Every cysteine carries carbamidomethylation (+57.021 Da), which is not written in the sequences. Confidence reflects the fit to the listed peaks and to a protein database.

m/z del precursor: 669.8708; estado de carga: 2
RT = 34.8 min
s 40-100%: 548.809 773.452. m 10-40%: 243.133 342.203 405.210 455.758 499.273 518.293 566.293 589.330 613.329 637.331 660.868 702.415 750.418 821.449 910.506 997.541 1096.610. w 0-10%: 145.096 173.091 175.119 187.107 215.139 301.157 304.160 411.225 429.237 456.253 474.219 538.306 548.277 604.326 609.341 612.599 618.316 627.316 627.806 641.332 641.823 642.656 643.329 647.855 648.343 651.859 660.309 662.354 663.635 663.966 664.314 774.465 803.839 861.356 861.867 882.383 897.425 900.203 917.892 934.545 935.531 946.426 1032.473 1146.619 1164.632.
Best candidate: IEVSHALALTER (confident)
PTMs: none
Molecular formula: C58H99N17O19
Theoretical neutral mass: 1337.7303 Da
Labelled peaks:
  175.119 y1
  187.107 int(VS)
  215.139 a2
  243.133 b2
  304.160 y2
  342.203 b3
  405.210 y3
  411.225 b8^2
  429.237 b4
  455.758 y8^2
  499.273 y9^2
  518.293 y4
  548.277 b5-H2O
  548.809 y10^2
  566.293 b5
  589.330 y5
  604.326 y11-H2O^2
  613.329 y11^2
  637.331 b6
  660.868 prec-H2O^2
  702.415 y6
  750.418 b7
  773.452 y7
  821.449 b8
  910.506 y8
  934.545 b9
  997.541 y9
  1096.610 y10
  1146.619 b11-H2O
  1164.632 b11

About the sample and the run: Conditions of this sample: run type: standard. The peptide ions were fragmented by HCD. The sample consists of synthetic peptides.